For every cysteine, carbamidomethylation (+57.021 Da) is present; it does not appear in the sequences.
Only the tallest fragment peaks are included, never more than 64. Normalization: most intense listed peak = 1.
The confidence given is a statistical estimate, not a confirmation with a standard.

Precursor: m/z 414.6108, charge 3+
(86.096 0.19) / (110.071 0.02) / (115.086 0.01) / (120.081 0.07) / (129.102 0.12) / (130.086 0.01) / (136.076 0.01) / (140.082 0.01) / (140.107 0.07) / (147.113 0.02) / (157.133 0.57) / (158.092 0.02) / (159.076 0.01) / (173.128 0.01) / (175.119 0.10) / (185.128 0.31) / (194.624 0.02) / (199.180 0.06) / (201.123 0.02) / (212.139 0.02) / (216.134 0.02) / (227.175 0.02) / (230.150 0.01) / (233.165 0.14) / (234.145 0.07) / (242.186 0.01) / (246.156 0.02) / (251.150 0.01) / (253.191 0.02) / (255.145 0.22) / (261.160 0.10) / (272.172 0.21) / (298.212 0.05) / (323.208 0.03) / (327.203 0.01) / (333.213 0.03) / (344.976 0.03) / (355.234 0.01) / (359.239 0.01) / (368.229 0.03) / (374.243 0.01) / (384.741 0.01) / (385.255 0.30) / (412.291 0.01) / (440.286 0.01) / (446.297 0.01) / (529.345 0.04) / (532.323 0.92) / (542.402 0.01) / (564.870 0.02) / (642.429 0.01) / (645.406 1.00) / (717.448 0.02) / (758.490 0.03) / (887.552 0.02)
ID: IKLGLK[Propionyl]SLVSK 20%; alternatively IKLGIK[Propionyl]SLVSK 20%
The sequence fits with Ile and with Leu.
Fragment matches (top candidate): 147.113 y1; 234.145 y2; 333.213 y3; 446.297 y4; 717.448 y6; 887.552 y8; 564.870 y10(2+); 242.186 b2; 412.291 b4; 129.102 y1-H2O; 130.086 y1-NH3; 216.134 y2-H2O; 86.096 L/I immonium

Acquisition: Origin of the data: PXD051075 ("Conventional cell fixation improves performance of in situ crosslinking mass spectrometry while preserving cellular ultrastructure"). Species listed for the study: Escherichia coli and Homo sapiens. Sample conditions: strain: A549; material: cells; treatment: 4% formaldehyde fixation; dose: 1 mM labeling reagent; time: 30 min labeling; medium: Ham's F-12K with 10% FBS. Protein digestion was performed with trypsin. Fragment spectra were generated by HCD and measured on Orbitrap Eclipse.